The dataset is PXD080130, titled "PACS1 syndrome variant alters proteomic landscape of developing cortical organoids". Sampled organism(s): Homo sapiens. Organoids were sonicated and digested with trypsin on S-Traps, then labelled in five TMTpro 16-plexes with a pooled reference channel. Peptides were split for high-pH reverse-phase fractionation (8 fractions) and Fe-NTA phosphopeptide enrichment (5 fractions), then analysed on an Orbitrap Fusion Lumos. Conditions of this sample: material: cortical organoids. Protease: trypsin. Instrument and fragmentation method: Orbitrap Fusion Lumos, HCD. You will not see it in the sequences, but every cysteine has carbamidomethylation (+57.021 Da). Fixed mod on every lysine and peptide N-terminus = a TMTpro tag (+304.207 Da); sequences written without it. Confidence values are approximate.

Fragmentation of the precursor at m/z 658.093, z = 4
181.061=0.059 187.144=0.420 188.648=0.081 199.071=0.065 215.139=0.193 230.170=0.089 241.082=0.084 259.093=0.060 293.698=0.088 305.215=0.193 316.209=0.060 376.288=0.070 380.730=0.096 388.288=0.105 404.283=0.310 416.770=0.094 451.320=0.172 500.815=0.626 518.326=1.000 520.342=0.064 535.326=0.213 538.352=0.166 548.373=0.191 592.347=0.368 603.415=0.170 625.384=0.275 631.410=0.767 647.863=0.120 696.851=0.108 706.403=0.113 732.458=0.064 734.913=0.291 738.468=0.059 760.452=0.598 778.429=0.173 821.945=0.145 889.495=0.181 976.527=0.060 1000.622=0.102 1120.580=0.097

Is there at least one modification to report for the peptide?
Yes, the peptide carries phosphorylation on S12.

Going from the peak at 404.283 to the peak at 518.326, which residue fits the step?
Observed difference: 114.043. Matching residue: asparagine (N). Residue mass: 114.043.

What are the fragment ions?
| m/z | ion |
|---|---|
| 451.32 | y1+ +K |
| 548.37 | y2+ +P |
| 416.77 | y5++ +GAR |
| 1000.62 | y7+ +PA |
| 500.82 | y7++ |
| 404.28 | b1+ +V |
| 518.33 | b2+ +N |
| 631.41 | b3+ +L |
| 760.45 | b4+ +E |
| 889.50 | b5+ +E |
| 976.53 | b6+ +S |
| 1120.58 | b8+ +SG |
| 535.33 | y8-H3PO4++ |
| 592.35 | y9-H3PO4++ |
| 696.85 | y10-H2O++ |
| 706.40 | y11-H3PO4++ |
| 734.91 | y12-H3PO4++ |
| 778.43 | y13-H3PO4++ |
| 821.95 | y14-H3PO4++ |
| 376.29 | a1+ |
| 603.42 | a3+ |
| 732.46 | a4+ |
| 241.08 | int EE-H2O |
| 259.09 | int EE |
| 305.22 | whole tag |

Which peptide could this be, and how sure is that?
{"VNLEESSGVENS[+79.9663]PAGARPK": "99%"}

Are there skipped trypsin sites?
No site was missed.

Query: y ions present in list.
y1, y2, y5 and y7.